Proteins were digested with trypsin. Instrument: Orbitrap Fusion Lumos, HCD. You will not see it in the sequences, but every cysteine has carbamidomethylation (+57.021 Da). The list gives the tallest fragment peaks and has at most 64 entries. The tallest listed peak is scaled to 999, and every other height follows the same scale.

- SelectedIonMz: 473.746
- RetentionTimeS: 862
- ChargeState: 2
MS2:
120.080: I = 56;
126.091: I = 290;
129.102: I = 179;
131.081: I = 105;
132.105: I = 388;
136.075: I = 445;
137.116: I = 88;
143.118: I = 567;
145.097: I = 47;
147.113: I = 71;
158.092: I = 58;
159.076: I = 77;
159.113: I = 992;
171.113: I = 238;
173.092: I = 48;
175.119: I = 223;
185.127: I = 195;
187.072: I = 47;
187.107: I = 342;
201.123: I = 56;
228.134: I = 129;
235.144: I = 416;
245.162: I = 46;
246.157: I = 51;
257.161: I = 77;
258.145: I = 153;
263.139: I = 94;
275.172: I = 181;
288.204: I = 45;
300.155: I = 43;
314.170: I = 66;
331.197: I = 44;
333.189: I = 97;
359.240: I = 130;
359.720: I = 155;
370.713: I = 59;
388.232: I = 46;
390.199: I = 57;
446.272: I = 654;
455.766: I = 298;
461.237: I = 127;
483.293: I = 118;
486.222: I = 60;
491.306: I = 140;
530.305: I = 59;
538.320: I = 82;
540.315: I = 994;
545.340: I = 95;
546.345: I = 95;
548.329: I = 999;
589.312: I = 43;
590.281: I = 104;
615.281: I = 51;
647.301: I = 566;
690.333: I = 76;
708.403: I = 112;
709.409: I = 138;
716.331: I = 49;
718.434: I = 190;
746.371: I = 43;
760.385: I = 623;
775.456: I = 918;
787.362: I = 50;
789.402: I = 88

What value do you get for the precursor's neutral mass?
It comes to 945.477 Da, via (m/z − 1.00728) × 2.

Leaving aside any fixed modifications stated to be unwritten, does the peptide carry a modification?
No modification to report.

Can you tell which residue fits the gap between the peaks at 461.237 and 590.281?
Observed 129.044, residue mass 129.043, matched to glutamate (E).

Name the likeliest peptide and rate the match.
SVLGEADQK
Estimated probability: 99%

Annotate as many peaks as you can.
{"a2": 159.11, "y7": 760.39, "y6": 647.30, "b2": 187.11, "y2": 275.17, "y1-18": 129.10, "y2-17": 258.15, "y4": 461.24, "y5": 590.28, "y2-18": 257.16, "y1": 147.11, "y3": 390.20, "internal-LGE": 300.16}

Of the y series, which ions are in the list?
y1, y2, y3, y4, y5, y6 and y7.